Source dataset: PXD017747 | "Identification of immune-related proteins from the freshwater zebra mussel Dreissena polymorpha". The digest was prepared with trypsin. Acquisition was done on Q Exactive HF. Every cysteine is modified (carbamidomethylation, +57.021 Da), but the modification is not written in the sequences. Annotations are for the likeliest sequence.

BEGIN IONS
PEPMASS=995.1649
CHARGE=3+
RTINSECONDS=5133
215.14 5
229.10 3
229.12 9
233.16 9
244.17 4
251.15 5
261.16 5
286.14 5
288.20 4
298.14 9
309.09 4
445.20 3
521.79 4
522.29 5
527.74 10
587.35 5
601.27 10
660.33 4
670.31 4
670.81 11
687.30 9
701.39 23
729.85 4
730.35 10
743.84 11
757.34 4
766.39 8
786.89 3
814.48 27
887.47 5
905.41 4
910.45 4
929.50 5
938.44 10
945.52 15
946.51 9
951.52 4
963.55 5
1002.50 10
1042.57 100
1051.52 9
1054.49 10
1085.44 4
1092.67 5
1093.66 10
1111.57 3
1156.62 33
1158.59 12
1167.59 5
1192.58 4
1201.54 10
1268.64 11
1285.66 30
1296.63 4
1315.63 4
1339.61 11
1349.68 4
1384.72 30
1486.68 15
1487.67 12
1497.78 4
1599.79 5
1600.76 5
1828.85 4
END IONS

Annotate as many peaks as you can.
288.20: y2
587.35: y5
701.39: y6
814.48: y7
945.52: y8
1042.57: y9
521.79: y9^2
1156.62: y10
1285.66: y11
1384.72: y12
1349.68: y23^2
286.14: b3
730.35: b7
938.44: b9
1051.52: b10
1339.61: b12
670.31: b12^2
1486.68: b13
743.84: b13^2
1268.64: y11-NH3
229.12: int(VE)
233.16: int(FI-CO)
251.15: int(HL)
261.16: int(FI)
298.14: int(PAE)
522.29: y9^2 isotope

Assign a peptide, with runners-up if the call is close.
#1 LGDPAEFAHLCQFIVENPMINGEIIR, probability 99%

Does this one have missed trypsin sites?
No.

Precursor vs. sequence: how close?
The expected m/z is 995.1650, making the error -0.1 ppm.